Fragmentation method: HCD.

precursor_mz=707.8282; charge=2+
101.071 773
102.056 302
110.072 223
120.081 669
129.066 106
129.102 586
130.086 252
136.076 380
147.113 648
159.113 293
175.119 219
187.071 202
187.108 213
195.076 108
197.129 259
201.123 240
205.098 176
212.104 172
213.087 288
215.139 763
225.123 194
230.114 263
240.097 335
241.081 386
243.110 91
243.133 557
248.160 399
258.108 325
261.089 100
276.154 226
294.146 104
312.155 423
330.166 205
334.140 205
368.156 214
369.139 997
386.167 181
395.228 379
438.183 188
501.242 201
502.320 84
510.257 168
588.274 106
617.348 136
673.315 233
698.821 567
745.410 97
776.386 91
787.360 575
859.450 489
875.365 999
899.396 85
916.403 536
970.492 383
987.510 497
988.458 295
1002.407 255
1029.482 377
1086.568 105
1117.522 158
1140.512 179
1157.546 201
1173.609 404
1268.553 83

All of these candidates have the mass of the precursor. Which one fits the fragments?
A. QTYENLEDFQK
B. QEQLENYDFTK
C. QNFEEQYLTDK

B.

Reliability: confident
Fragment ions: a1 at 101.071, E immonium at 102.056, F immonium at 120.081, y1-H2O at 129.102, y1-NH3 at 130.086, Y immonium at 136.076, y1 at 147.113, internal-LE-CO at 215.139, internal-LE-H2O at 225.123, a2 at 230.114, b2-H2O at 240.097, b2-NH3 at 241.081, internal-LE at 243.133, y2 at 248.160, b2 at 258.108, b3-H2O at 368.156, b3-NH3 at 369.139, b3 at 386.167, y3 at 395.228, y4 at 510.257, y5 at 673.315, precursor-H2O++ at 698.821, y6 at 787.360, y7 at 916.403, b8-H2O at 1002.407, y8 at 1029.482, y9-NH3 at 1140.512, y9 at 1157.546, b10 at 1268.553